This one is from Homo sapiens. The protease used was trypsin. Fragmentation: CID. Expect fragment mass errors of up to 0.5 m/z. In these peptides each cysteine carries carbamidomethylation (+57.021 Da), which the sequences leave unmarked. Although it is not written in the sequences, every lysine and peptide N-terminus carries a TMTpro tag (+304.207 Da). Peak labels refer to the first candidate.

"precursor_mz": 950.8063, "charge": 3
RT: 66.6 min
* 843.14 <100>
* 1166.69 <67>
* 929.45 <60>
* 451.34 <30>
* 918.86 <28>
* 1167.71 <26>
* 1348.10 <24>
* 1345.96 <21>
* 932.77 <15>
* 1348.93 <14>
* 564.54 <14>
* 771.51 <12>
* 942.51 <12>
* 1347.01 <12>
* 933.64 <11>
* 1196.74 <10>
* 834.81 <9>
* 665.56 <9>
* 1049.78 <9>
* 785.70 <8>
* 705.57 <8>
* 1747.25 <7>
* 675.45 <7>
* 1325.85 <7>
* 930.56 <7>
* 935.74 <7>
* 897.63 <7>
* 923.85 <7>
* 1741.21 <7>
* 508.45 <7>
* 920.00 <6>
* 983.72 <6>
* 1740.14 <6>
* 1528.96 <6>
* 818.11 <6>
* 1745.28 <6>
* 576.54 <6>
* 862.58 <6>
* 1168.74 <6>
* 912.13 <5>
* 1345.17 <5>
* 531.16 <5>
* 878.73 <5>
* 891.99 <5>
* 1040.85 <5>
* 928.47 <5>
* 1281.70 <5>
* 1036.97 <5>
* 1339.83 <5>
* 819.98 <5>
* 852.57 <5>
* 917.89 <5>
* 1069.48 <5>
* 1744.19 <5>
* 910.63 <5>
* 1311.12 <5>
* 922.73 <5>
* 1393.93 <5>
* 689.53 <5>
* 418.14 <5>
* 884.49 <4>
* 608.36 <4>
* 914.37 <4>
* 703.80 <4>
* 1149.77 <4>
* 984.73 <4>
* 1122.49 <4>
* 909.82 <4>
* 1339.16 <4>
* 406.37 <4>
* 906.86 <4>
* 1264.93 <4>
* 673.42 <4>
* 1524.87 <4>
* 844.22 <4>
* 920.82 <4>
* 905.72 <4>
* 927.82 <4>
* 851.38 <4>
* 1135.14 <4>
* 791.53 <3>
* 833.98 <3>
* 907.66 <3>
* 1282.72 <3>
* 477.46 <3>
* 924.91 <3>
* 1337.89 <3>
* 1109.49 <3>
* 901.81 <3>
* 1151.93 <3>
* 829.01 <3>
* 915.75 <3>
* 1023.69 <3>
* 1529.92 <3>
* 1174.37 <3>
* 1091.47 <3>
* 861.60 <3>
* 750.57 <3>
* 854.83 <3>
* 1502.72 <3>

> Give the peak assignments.
* 608.36 = y4
* 771.51 = y5 +Y
* 884.49 = y6 +L
* 1069.48 = y8 +NA
* 1166.69 = y9 +P
* 1281.70 = y10 +D
* 834.81 = b2 +PK
* 785.70 = b8++
* 843.14 = b9++ +D
* 1040.85 = b13++
* 1167.71 = y9 iso1
* 1282.72 = y10 iso1

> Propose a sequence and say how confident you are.
PKPECEGYDPNALYCICR [0.99]

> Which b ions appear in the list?
b2, b8, b9 and b13.

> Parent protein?
Death-inducer obliterator 1 (DIDO1, Q9BTC0), residues 257 to 274.